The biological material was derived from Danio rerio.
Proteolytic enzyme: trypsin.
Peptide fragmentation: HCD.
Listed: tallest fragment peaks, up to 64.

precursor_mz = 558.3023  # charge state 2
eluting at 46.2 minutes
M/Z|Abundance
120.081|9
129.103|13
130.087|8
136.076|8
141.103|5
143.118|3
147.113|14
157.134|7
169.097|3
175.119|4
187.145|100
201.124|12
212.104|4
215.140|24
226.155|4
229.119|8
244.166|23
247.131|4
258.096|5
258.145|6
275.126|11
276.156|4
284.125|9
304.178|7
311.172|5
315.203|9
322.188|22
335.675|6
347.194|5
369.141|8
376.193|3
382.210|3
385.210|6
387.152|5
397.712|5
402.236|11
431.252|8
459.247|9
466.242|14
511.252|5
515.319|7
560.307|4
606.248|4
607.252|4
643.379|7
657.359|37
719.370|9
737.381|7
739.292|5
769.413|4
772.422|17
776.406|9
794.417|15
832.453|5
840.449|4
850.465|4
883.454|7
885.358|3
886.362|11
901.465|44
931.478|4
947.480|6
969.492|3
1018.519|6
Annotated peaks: y1 +K 147.113; y2 +P 244.166; y3 +A 315.203; y4 +S 402.236; y5 +L 515.319; y6 +Q 643.379; y7 +E 772.422; y8 +E 901.465; b2 +TL 215.140; b9 969.492; y1-H2O 129.103; y1-NH3 130.087; y2-H2O 226.155; y4-NH3 385.210; y8-H2O 883.454; a2 187.145; internal-AP-CO 141.103; internal-AP 169.097; internal-LS 201.124; internal-EEQ-H2O 369.141; internal-EEQ 387.152
Candidate peptides:
1) TLEEQLSAPK (99%)
Modified residues: none; Elemental formula: C48H82N12O18; Precursor mass error: +2.7 ppm; Explained intensity: 51%; Bond coverage: 8 of 9; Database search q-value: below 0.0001; Source protein: CCR4-NOT transcription complex subunit 1 (cnot1, A1A5H6); Position in protein: 1303-1312; Protein's organism: Danio rerio; Stretches of unproven order: T1-L2